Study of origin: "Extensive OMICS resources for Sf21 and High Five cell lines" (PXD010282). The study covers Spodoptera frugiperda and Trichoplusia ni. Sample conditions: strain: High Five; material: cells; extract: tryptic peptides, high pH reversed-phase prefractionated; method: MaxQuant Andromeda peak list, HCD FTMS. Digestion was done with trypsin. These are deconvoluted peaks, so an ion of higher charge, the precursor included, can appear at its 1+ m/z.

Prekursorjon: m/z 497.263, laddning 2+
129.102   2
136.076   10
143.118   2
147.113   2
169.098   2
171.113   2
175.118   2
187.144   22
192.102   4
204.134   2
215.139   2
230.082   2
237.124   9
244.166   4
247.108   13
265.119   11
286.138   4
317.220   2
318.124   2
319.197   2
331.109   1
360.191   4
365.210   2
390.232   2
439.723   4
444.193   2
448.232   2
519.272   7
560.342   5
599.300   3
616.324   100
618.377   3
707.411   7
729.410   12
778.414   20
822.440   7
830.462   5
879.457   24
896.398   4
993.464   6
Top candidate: YTIPAIC[+57.0215]R (confidence 99%)
Modified residues: carbamidomethylation on C7; Formula: C44H72N12O12S; Calculated monoisotopic mass: 992.5113 Da; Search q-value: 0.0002; Observed mass: 992.511 Da
Ion assignments: 136.08 (Imm-Y), 169.10 (int. PA), 175.12 (y(1)), 187.14 (int. TI-CO), 215.14 (int. TI), 237.12 (a(2)), 247.11 (b(2)-H2O), 265.12 (b(2)), 318.12 (y(2)-NH3), 360.19 (b(3)-H2O), 365.21 (y(6)^2+), 448.23 (y(3)), 519.27 (y(4)), 599.30 (y(5)-NH3), 616.32 (y(5)), 729.41 (y(6)), 830.46 (y(7))